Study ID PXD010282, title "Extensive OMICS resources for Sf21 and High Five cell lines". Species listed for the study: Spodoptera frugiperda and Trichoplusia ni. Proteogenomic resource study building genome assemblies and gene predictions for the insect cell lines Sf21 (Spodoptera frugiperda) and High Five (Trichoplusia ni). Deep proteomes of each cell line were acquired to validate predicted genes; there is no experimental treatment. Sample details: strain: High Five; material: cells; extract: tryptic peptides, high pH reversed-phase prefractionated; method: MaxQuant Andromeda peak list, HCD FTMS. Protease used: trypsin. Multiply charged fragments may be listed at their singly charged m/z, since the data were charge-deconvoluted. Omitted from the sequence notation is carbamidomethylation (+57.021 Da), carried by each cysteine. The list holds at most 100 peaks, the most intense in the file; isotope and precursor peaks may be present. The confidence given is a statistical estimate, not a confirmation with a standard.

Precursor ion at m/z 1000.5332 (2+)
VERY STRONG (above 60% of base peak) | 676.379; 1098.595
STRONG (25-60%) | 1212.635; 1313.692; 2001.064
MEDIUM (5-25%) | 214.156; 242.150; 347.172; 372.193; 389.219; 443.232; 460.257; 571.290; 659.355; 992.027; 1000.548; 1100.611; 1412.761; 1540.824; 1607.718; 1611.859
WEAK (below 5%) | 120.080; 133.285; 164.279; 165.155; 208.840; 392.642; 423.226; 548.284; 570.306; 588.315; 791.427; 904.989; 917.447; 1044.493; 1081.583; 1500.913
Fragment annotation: 120.080 = imm(F), 214.156 = a2, 242.150 = b2, 347.172 = FAQ internal, 372.193 = b3-NH3, 389.219 = b3, 423.226 = PPID internal, 443.232 = b4-NH3, 460.257 = b4, 570.306 = b5-H2O, 571.290 = b5-NH3, 588.315 = b5, 659.355 = y5-NH3, 676.379 = y5, 992.027 = precursor-NH3++, 1081.583 = y9-NH3, 1098.595 = y9, 1212.635 = y10, 1313.692 = y11, 1412.761 = y12, 1540.824 = y13, 1611.859 = y14
Best hit: QLFAQVTNPPIDPFREK
Probability: 99%
PTMs: none
Precursor error: -0.4 ppm
Backbone bonds with an ion: 8 of 16
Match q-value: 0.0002
Order not fixed by the main ion series: Q1-L2, P9-D12, P13-K17